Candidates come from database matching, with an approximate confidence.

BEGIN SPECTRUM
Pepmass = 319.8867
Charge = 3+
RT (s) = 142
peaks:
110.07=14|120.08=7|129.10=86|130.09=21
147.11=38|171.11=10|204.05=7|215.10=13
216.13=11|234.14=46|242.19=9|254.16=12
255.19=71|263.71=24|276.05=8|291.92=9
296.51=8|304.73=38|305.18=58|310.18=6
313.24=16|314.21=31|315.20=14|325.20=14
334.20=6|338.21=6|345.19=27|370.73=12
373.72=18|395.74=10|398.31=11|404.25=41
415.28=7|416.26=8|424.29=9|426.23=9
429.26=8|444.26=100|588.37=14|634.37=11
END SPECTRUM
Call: KLKAIVASK
Certainty: 0.99
Could also be: none found
Modified residues: none
Chemical formula: C44H84N12O11
Monoisotopic mass: 956.6383 Da
Matched intensity: 43%
Bonds covered: 7 of 8
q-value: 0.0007
Organism: Homo sapiens
Measured neutral mass: 956.638 Da
Peak annotations:
147.11  y1 +K
234.14  y2 +S
305.18  y3 +A
404.25  y4 +V
588.37  y6 +AI
415.28  y8(2+) +LK
242.19  b2 +KL
129.10  y1-18
130.09  y1-17
216.13  y2-18
424.29  b4-17
314.21  p-17(3+)

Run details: The origin of the sample is Homo sapiens. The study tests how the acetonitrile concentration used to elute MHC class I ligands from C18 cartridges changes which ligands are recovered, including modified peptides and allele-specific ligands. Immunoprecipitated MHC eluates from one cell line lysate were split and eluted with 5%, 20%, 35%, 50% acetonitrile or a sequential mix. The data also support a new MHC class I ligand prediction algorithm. Sample details: strain: LP-1; material: cell line MHC class I immunopeptides; extract: 50% acetonitrile C18 elution. These peptides were analyzed without prior protease digestion. Spectra from Q Exactive, fragmentation method HCD.